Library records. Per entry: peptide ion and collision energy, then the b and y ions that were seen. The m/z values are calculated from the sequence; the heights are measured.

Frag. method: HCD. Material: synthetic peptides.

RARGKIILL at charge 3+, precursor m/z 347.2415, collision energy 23
BEGIN PEAKS
[132.102, 22] [y(1)]
[192.627, 1] [b(3)^2]
[245.186, 7] [y(2)]
[285.185, 1] [b(5)^2]
[328.739, 1] [y(6)^2]
[341.727, 8] [b(6)^2]
[398.269, 56] [b(7)^2]
[454.811, 100] [b(8)^2]
[682.447, 1] [b(6)]
[795.531, 1] [b(7)]
END PEAKS

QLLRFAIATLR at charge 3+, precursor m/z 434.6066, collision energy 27
BEGIN PEAKS
[175.119, 12] [y(1)]
[195.129, 1] [y(3)^2]
[230.648, 3] [y(4)^2]
[242.150, 2] [b(2)]
[256.171, 1] [b(4)^2]
[287.190, 3] [y(5)^2]
[288.203, 7] [y(2)]
[322.708, 1] [y(6)^2]
[329.705, 1] [b(5)^2]
[355.234, 1] [b(3)]
[365.224, 2] [b(6)^2]
[389.251, 33] [y(3)]
[421.766, 1] [b(7)^2]
[460.288, 100] [y(4)]
[474.293, 11] [y(8)^2]
[511.335, 1] [b(4)]
[530.835, 69] [y(9)^2]
[564.350, 1] [b(10)^2]
[573.372, 40] [y(5)]
[587.377, 22] [y(10)^2]
[644.409, 5] [y(6)]
[658.404, 1] [b(5)]
[729.441, 7] [b(6)]
[791.477, 4] [y(7)]
[842.525, 1] [b(7)]
END PEAKS

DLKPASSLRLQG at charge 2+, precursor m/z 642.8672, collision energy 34
BEGIN PEAKS
[204.098, 1] [y(2)]
[229.118, 2] [b(2)]
[317.182, 1] [y(3)]
[357.213, 1] [b(3)]
[454.266, 1] [b(4)]
[464.764, 8] [y(9)^2]
[473.283, 1] [y(4)]
[484.780, 1] [b(9)^2]
[525.303, 1] [b(5)]
[528.812, 11] [y(10)^2]
[541.322, 1] [b(10)^2]
[585.354, 1] [y(11)^2]
[586.367, 1] [y(5)]
[605.351, 1] [b(11)^2]
[673.399, 2] [y(6)]
[760.431, 7] [y(7)]
[831.468, 7] [y(8)]
[928.521, 100] [y(9)]
[1056.616, 2] [y(10)]
END PEAKS

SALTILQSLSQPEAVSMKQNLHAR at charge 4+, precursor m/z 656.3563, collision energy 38
BEGIN PEAKS
[159.076, 39] [b(2)]
[175.119, 23] [y(1)]
[192.111, 1] [y(3)^2]
[246.156, 21] [y(2)]
[272.160, 30] [b(3)]
[369.704, 1] [y(6)^2]
[373.208, 38] [b(4)]
[383.215, 29] [y(3)]
[433.751, 10] [y(7)^2]
[486.292, 17] [b(5)]
[494.261, 19] [y(13)^3]
[496.299, 12] [y(4)]
[499.272, 7] [y(8)^2]
[542.788, 20] [y(9)^2]
[592.322, 13] [y(10)^2]
[599.376, 7] [b(6)]
[610.342, 23] [y(5)]
[627.840, 33] [y(11)^2]
[675.350, 1] [y(18)^3]
[692.362, 16] [y(12)^2]
[727.435, 2] [b(7)]
[738.401, 38] [y(6)]
[740.888, 100] [y(13)^2]
[784.422, 1] [y(21)^3]
[814.467, 4] [b(8)]
[848.433, 12] [y(15)^2]
[866.495, 26] [y(7)]
[904.975, 5] [y(16)^2]
[948.491, 8] [y(17)^2]
[997.536, 16] [y(8)]
[1012.521, 2] [y(18)^2]
[1084.568, 49] [y(9)]
[1183.636, 13] [y(10)]
[1254.674, 11] [y(11)]
[1383.716, 5] [y(12)]
[1480.769, 22] [y(13)]
END PEAKS

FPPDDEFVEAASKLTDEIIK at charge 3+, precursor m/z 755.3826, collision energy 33
BEGIN PEAKS
[147.113, 26] [y(1)]
[187.144, 1] [y(3)^2]
[245.128, 43] [b(2)]
[260.197, 23] [y(2)]
[373.281, 7] [y(3)]
[480.292, 4] [y(8)^2]
[502.324, 20] [y(4)]
[523.808, 5] [y(9)^2]
[559.327, 1] [y(10)^2]
[594.845, 9] [y(11)^2]
[617.350, 7] [y(5)]
[659.367, 2] [y(12)^2]
[701.278, 7] [b(6)]
[708.901, 3] [y(13)^2]
[718.398, 18] [y(6)]
[782.435, 7] [y(14)^2]
[831.482, 25] [y(7)]
[846.956, 7] [y(15)^2]
[904.470, 10] [y(16)^2]
[947.415, 4] [b(8)]
[959.577, 9] [y(8)]
[961.983, 12] [y(17)^2]
[1010.510, 100] [y(18)^2]
[1046.609, 22] [y(9)]
[1059.036, 7] [y(19)^2]
[1059.517, 11] [b(19)^2]
[1076.457, 2] [b(9)]
[1117.646, 15] [y(10)]
[1188.683, 16] [y(11)]
[1317.726, 19] [y(12)]
[1416.794, 8] [y(13)]
END PEAKS

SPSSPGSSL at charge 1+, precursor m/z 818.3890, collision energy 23
BEGIN PEAKS
[185.092, 1] [b(2)]
[272.124, 1] [b(3)]
[306.166, 1] [y(3)]
[359.156, 4] [b(4)]
[363.187, 1] [y(4)]
[456.209, 2] [b(5)]
[460.240, 100] [y(5)]
[513.230, 3] [b(6)]
[547.272, 15] [y(6)]
[600.262, 13] [b(7)]
[634.304, 4] [y(7)]
[687.294, 11] [b(8)]
[731.357, 3] [y(8)]
END PEAKS

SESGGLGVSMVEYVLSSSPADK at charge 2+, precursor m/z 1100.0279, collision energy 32
BEGIN PEAKS
[147.113, 9] [y(1)]
[217.082, 24] [b(2)]
[262.140, 16] [y(2)]
[418.157, 16] [b(5)]
[430.230, 97] [y(4)]
[517.262, 52] [y(5)]
[531.241, 14] [b(6)]
[588.262, 10] [b(7)]
[604.294, 59] [y(6)]
[687.331, 9] [b(8)]
[691.326, 100] [y(7)]
[774.363, 10] [b(9)]
[804.410, 87] [y(8)]
[903.478, 33] [y(9)]
[1066.542, 26] [y(10)]
[1195.584, 45] [y(11)]
[1294.652, 47] [y(12)]
[1425.693, 29] [y(13)]
[1512.725, 91] [y(14)]
[1611.793, 11] [y(15)]
[1668.815, 44] [y(16)]
END PEAKS

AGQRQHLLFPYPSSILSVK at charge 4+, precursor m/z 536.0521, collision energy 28
BEGIN PEAKS
[147.113, 7] [y(1)]
[333.213, 4] [y(3)]
[339.675, 4] [b(6)^2]
[396.217, 8] [b(7)^2]
[415.753, 22] [y(8)^2]
[446.297, 5] [y(4)]
[452.759, 12] [b(8)^2]
[526.293, 100] [b(9)^2]
[559.381, 3] [y(5)]
[574.820, 14] [b(10)^2]
[646.413, 7] [y(6)]
[656.352, 32] [b(11)^2]
[733.445, 12] [y(7)]
[830.498, 27] [y(8)]
[904.511, 3] [b(8)]
[1051.580, 3] [b(9)]
END PEAKS

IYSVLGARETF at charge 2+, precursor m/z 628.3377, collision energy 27
BEGIN PEAKS
[166.086, 5] [y(1)]
[267.134, 2] [y(2)]
[277.155, 28] [b(2)]
[364.187, 16] [b(3)]
[396.177, 1] [y(3)]
[397.214, 2] [y(7)^2]
[463.255, 9] [b(4)]
[490.264, 1] [y(9)^2]
[552.278, 4] [y(4)]
[571.796, 1] [y(10)^2]
[576.339, 2] [b(5)]
[623.315, 8] [y(5)]
[680.336, 77] [y(6)]
[793.420, 67] [y(7)]
[860.499, 2] [b(8)]
[892.489, 18] [y(8)]
[979.521, 100] [y(9)]
[989.541, 3] [b(9)]
[1090.589, 3] [b(10)]
[1142.584, 15] [y(10)]
END PEAKS

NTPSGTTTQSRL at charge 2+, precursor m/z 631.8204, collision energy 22
BEGIN PEAKS
[216.098, 13] [b(2)]
[288.203, 1] [y(2)]
[313.151, 1] [b(3)]
[375.235, 1] [y(3)]
[400.183, 1] [b(4)]
[457.204, 1] [b(5)]
[503.294, 1] [y(4)]
[524.275, 100] [y(10)^2]
[558.252, 1] [b(6)]
[566.273, 1] [b(11)^2]
[574.799, 4] [y(11)^2]
[604.341, 1] [y(5)]
[659.299, 1] [b(7)]
[705.389, 2] [y(6)]
[760.347, 1] [b(8)]
[806.437, 1] [y(7)]
[863.458, 2] [y(8)]
[888.406, 1] [b(9)]
[950.490, 2] [y(9)]
[1047.543, 26] [y(10)]
END PEAKS

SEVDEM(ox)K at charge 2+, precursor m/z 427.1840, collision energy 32
BEGIN PEAKS
[147.113, 24] [y(1)]
[217.082, 100] [b(2)]
[294.148, 38] [y(2)]
[423.191, 16] [y(3)]
[538.218, 54] [y(4)]
[637.286, 72] [y(5)]
[766.329, 3] [y(6)]
END PEAKS

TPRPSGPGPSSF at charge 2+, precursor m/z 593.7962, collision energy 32
BEGIN PEAKS
[166.086, 24] [y(1)]
[199.108, 2] [b(2)]
[253.118, 30] [y(2)]
[340.150, 2] [y(3)]
[347.188, 4] [b(7)^2]
[355.209, 19] [b(3)]
[375.698, 15] [b(8)^2]
[424.225, 17] [b(9)^2]
[437.203, 17] [y(4)]
[452.262, 1] [b(4)]
[467.741, 10] [b(10)^2]
[494.225, 3] [y(5)]
[511.257, 6] [b(11)^2]
[539.294, 11] [b(5)]
[543.272, 5] [y(11)^2]
[591.277, 12] [y(6)]
[596.315, 35] [b(6)]
[648.299, 6] [y(7)]
[693.368, 5] [b(7)]
[750.389, 100] [b(8)]
[832.384, 7] [y(9)]
[847.442, 1] [b(9)]
[934.474, 27] [b(10)]
[988.485, 4] [y(10)]
[1021.506, 9] [b(11)]
[1085.537, 2] [y(11)]
END PEAKS

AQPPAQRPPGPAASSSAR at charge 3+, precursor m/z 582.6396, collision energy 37
BEGIN PEAKS
[175.119, 11] [y(1)]
[200.103, 18] [b(2)]
[394.208, 3] [b(4)]
[420.220, 5] [y(4)]
[450.730, 3] [y(10)^2]
[499.257, 33] [y(11)^2]
[507.252, 5] [y(5)]
[577.307, 5] [y(12)^2]
[578.289, 7] [y(6)]
[641.337, 17] [y(13)^2]
[676.855, 34] [y(14)^2]
[725.381, 100] [y(15)^2]
[773.908, 99] [y(16)^2]
[803.401, 5] [y(9)]
[900.453, 6] [y(10)]
[997.506, 13] [y(11)]
END PEAKS

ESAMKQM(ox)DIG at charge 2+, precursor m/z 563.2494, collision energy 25
BEGIN PEAKS
[189.123, 29] [y(2)]
[217.082, 23] [b(2)]
[455.212, 17] [y(8)^2]
[469.191, 69] [b(8)^2]
[525.733, 27] [b(9)^2]
[675.313, 14] [b(6)]
[707.339, 51] [y(6)]
[822.348, 18] [b(7)]
[838.380, 33] [y(7)]
[909.417, 35] [y(8)]
[937.375, 100] [b(8)]
END PEAKS